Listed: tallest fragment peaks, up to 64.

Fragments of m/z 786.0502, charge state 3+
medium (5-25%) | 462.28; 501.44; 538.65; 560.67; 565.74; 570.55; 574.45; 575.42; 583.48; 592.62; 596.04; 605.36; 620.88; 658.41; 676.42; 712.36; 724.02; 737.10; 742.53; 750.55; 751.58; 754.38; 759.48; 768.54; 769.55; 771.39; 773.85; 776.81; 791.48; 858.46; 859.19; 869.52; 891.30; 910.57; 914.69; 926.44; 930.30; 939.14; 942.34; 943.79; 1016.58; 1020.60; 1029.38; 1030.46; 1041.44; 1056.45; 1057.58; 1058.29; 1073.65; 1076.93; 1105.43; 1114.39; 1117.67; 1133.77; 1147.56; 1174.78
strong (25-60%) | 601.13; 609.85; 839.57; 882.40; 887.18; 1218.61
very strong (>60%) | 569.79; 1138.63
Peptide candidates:
  [Carbamidomethyl]-ANSGHPGLPMGAAPMAYTLWTR	0.80
Measured neutral mass: 2355.129 Da
Peak identities:
y3	462.28
y9++	569.79
b12++	574.45
y4	575.42
y10++	605.36
b13++	609.85
b14++ or y5-H2O	658.41
y5	676.42
b15++	724.02
b16-H2O++	750.55
b16++	759.48
b8	791.48
y6	839.57
y7	910.57
b19-H2O++	939.14
y20++	1057.58
y9	1138.63
b12	1147.56
b13	1218.61

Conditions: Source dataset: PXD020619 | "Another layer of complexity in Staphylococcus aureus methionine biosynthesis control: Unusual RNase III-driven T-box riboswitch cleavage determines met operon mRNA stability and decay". Origin (species): Staphylococcus aureus subsp. aureus str. Newman. Sample details: strain: Newman; material: cells; medium: chemically defined medium without methionine; treatment: methionine addition after methionine deprivation; dose: 10 mM methionine; time: 240 min after methionine addition; method: Orbitrap Elite, label-free. Digest: trypsin. Fragmented by CID. Fragment tolerance: 0.5 m/z.